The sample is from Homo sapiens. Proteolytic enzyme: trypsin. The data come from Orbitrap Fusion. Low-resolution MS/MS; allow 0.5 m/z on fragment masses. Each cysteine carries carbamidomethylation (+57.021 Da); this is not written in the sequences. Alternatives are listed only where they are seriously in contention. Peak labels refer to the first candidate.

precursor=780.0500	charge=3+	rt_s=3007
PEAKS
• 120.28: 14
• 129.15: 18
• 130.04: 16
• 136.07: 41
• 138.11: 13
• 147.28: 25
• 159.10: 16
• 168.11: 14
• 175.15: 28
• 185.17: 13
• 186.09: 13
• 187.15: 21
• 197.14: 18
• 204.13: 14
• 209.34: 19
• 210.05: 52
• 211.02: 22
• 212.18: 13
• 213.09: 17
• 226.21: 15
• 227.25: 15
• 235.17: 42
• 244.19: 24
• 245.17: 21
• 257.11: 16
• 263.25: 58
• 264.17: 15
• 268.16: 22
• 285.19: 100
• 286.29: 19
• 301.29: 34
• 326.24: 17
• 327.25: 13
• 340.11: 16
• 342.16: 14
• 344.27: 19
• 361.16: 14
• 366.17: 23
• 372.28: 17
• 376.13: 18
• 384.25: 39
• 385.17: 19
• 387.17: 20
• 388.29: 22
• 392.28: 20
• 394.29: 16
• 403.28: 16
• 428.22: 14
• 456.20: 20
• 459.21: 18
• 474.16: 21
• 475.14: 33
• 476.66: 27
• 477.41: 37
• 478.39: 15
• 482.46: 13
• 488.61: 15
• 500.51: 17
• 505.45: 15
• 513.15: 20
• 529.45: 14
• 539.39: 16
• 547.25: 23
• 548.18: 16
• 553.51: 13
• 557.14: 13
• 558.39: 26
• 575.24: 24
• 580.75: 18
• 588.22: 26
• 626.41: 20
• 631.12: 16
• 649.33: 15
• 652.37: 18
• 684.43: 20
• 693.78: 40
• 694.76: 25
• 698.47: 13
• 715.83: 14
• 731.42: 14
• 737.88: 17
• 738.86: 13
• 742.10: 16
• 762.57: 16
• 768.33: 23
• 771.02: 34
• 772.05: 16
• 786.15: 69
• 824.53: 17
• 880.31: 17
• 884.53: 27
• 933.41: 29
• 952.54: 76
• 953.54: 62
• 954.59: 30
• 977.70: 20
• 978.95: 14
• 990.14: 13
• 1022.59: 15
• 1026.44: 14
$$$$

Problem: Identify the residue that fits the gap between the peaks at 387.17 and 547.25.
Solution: Gap 160.08: cysteine (C) with carbamidomethylation, residue mass 160.03.

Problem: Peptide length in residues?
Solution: Residue count: 20.

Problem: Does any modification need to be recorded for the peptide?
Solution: No, there is none to report.

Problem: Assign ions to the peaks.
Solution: 175.15 -> y(1) +R, 387.17 -> y(3) +PD, 547.25 -> y(4) +C, 884.53 -> y(7) +SLH, 693.78 -> y(11)^2, 786.15 -> y(13)^2 +PS, 285.19 -> b(2) +FH, 384.25 -> b(3) +V, 626.41 -> b(5) +EL, 952.54 -> b(9), 136.07 -> immonium Y

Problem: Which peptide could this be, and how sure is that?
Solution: FHVELAAPSPELYSLHCPDR
Estimated confidence: 99%
Other contenders: nothing close